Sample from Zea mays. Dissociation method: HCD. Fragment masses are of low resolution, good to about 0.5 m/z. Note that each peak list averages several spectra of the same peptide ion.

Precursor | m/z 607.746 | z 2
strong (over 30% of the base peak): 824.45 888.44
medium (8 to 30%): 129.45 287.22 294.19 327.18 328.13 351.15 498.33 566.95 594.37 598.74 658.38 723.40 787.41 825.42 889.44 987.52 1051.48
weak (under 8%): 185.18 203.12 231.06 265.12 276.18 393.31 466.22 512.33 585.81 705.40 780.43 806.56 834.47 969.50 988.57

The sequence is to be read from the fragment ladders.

In neutral form, the 2+ precursor at m/z 607.746 has a mass of 1213.477 Da.

y ladder, starting at 19.018 for water plus a proton, read from the C-terminus:
y2 294.19: +275.17 = possibly F + K/Q, or K/Q + M(+15.99) (order not shown)
y3 351.15: +56.96 = G
y4 498.33: +147.18 = F
y 658.38: +160.05 = possibly C + G (order not shown)
y 787.41: +129.03 = E
y 888.44: +101.03 = T
y 1051.48: +163.04 = Y
End of the y ladder to MH+: 163.00 = Y

What the steps support is YYTE[160.05 Da]FG[275.17 Da]; they leave the rest open.

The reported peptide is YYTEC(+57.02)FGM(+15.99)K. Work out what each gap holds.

Gap 160.05 -> C(+57.02) (160.031)
Gap 275.17 -> M(+15.99)K (275.130)
Total: 1213.478 Da calculated, 1213.477 Da from the precursor.

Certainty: high
What each peak is:
276.18	y2-H2O
294.19	y2
327.18	b2
351.15	y3
498.33	y4
598.74	p-H2O++
658.38	y5
787.41	y6
888.44	y7
889.44	y7 13C
1051.48	y8